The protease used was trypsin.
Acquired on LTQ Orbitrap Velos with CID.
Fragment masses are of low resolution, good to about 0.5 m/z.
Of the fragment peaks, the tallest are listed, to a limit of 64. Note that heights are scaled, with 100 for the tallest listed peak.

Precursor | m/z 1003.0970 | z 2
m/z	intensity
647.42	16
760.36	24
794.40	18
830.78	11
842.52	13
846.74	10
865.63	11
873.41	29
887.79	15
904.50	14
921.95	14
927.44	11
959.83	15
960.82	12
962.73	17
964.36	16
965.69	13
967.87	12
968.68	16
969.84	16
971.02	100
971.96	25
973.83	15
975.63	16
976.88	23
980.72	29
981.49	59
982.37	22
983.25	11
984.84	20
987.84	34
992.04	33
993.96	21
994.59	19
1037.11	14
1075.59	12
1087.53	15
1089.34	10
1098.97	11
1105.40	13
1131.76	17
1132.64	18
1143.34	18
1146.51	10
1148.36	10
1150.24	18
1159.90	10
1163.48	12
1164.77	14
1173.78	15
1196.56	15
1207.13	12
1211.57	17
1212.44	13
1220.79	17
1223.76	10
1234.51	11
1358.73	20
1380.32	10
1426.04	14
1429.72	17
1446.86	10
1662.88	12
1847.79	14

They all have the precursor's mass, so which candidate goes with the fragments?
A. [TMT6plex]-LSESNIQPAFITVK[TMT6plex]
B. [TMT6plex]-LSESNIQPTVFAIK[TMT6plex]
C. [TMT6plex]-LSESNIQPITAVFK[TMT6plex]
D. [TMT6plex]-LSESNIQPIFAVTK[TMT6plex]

Option D, [TMT6plex]-LSESNIQPIFAVTK[TMT6plex].

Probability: 0.99
Labelled peaks: {"647.42": "y(4)", "760.36": "b(5)", "794.40": "y(5)", "873.41": "b(6)", "993.96": "p-H2O++", "1132.64": "y(8)", "1211.57": "b(9)", "1212.44": "b(9) isotope", "1358.73": "b(10)", "1429.72": "b(11)", "1446.86": "y(11)", "1662.88": "y(13)"}